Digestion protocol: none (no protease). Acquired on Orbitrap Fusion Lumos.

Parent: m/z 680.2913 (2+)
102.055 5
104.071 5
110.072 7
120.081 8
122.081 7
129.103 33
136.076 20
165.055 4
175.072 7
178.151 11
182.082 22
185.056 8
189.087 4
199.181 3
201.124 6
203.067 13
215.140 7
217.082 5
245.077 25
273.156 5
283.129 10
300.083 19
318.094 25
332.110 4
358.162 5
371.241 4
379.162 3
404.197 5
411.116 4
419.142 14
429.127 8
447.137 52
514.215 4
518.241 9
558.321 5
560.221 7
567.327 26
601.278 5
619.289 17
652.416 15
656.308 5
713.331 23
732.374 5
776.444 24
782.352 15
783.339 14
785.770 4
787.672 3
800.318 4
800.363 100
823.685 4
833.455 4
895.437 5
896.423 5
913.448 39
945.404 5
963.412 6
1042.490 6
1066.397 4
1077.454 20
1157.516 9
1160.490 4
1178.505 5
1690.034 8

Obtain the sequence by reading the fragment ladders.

The precursor is at m/z 680.2913, its charge is 2+, and its neutral mass is 1358.568 Da.

y ions in order from the C-terminus, measured from water plus a proton (19.018):
y1 182.082: +163.064 = Y
y2 283.129: +101.047 = T
y? 656.308: +373.179 = unidentified residues
y? 713.331: +57.023 = G
y? 800.363: +87.032 = S
y? 913.448: +113.085 = L/I
y? 1042.490: +129.042 = E
y? 1157.516: +115.026 = D
Final y -> MH+: 202.06 = a gap that fits A + M, or C + V, or D + S (order open)

b series (read from the N-terminus; start 1.007, a proton):
b2 203.067: +202.060 = a gap that fits A + M, or C + V, or D + S (order open)
b3 318.094: +115.027 = D
b4 447.137: +129.043 = E
b5 560.221: +113.084 = L/I
b? 963.412: +403.191 = unidentified residues
b? 1077.454: +114.042 = N
b? 1178.505: +101.051 = T
From: last b ion; to: whole peptide (MH+ - H2O); difference: 163.06 = Y

Between the cleavages of b 963.412 and y 656.308, by the precursor mass: 259.14 = a gap that fits K + M (order open)

These singly charged ions give only part of the sequence: [gap 202.060]DELSG[gap 259.14]NTY. Read L as L or I.

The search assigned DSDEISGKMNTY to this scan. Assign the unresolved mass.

Gap 202.060 -> DS (202.059)
Gap 259.14 -> KM (259.135)
Total: 1358.566 Da calculated, 1358.568 Da from the precursor.

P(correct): 0.99
Ion assignments: 182.082 y1+ +Y, 283.129 y2+ +T, 656.308 y5+ +KMN, 713.331 y6+ +G, 800.363 y7+ +S, 913.448 y8+ +I, 1042.490 y9+ +E, 1157.516 y10+ +D, 203.067 b2+ +DS, 318.094 b3+ +D, 447.137 b4+ +E, 560.221 b5+ +I, 963.412 b9+, 1077.454 b10+ +N, 1178.505 b11+ +T, 379.162 y3-H2O+, 782.352 y7-H2O+, 783.339 y7-NH3+, 895.437 y8-H2O+, 896.423 y8-NH3+, 185.056 b2-H2O+, 300.083 b3-H2O+, 429.127 b4-H2O+, 945.404 b9-H2O+, 1160.490 b11-H2O+, 175.072 a2+, 419.142 a4+, 201.124 int(IS), 217.082 int(DE-CO), 245.077 int(DE), 273.156 int(SGK), 332.110 int(SDE), 358.162 int(DEI), 404.197 int(SGKM), 102.055 imm. E, 136.076 imm. Y